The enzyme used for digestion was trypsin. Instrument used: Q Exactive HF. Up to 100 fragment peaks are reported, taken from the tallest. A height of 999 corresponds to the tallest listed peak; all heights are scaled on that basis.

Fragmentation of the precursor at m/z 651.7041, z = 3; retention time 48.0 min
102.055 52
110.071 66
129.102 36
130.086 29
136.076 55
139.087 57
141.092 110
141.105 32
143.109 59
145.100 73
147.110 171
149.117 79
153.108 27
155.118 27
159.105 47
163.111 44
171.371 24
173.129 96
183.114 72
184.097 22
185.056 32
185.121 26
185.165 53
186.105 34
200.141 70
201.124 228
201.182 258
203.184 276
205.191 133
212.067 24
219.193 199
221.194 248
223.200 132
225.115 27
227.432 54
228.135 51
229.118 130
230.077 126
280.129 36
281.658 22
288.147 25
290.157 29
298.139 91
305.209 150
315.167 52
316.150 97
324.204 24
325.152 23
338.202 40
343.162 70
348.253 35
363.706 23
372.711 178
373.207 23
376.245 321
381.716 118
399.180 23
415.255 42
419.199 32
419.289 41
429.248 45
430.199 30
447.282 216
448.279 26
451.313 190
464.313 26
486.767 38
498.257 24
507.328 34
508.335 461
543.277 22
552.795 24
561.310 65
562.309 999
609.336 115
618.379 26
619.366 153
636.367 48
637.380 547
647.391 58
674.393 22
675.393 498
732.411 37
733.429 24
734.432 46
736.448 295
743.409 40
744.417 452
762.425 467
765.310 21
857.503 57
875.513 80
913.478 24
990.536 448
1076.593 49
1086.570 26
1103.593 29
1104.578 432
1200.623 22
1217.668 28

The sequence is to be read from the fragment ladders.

The precursor at m/z 651.7041, charge 3+, has a neutral mass of 1952.090 Da.

y ladder from the C-terminus, baseline water + proton = 19.018:
y1 451.313: +432.295 = K(+304.21)
y2 508.335: +57.022 = G
y3 637.380: +129.045 = E
y4 736.448: +99.068 = V
Last y ion to MH+: 1216.65 = an unresolved gap

b series, N-terminal residue first, counted from a proton (1.007):
b1 376.245: +375.238 = A with the terminal +304.21
b2 447.282: +71.037 = A
b3 562.309: +115.027 = D
b4 675.393: +113.084 = L/I
b5 762.425: +87.032 = S
b6 875.513: +113.088 = L/I
b7 990.536: +115.023 = D
b8 1104.578: +114.042 = N
b9 1217.668: +113.090 = L/I

Peptide matched to the spectrum: [iTRAQ8plex]-AADISLDNLVEGK[iTRAQ8plex], computed mass 1952.104 Da. The mass differences alone cannot distinguish L from I.

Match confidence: 99%
Peak labels:
Imm-E	102.06
internal IS-CO	173.13
internal IS-H2O	183.11
internal IS	201.12
internal NL	228.14
internal DI	229.12
internal DN	230.08
internal DIS-H2O	298.14
intact tag	305.21
internal DIS	316.15
a1	348.25
b1	376.25
a2	419.29
b2	447.28
y1	451.31
y2	508.34
b3	562.31
y3-H2O	619.37
y3	637.38
b4	675.39
a5	734.43
y4	736.45
b5-H2O	744.42
b5	762.43
b6-H2O	857.50
b6	875.51
b7	990.54
b8-H2O	1086.57
b8	1104.58
b9-NH3	1200.62
b9	1217.67